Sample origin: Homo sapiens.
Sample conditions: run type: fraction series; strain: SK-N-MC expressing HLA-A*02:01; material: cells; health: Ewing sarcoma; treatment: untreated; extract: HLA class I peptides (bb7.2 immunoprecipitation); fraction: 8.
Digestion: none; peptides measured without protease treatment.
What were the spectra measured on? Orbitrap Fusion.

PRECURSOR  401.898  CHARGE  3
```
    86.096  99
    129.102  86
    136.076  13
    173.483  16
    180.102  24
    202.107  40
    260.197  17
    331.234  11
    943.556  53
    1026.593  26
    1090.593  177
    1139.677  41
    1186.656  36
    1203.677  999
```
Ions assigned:
ion	m/z
precursor	1203.677
y9	1090.593
immonium L/I	86.096
y8	943.556
y9-CH4SO	1026.593
y2	260.197
y3	331.234
Possible identities:
1. IM[Oxidation]NQEKLAKL	fairly high, 90%
Elemental formula: C52H94N14O16S | Calculated monoisotopic mass: 1202.6693 Da | Matched intensity: 84% | Protein: Transcription factor BTF3 (BTF3, P20290) | Protein's organism: Homo sapiens | Precursor neutral mass: 1202.672 Da | Residues whose order the peaks leave open: N3-L7, K9-L10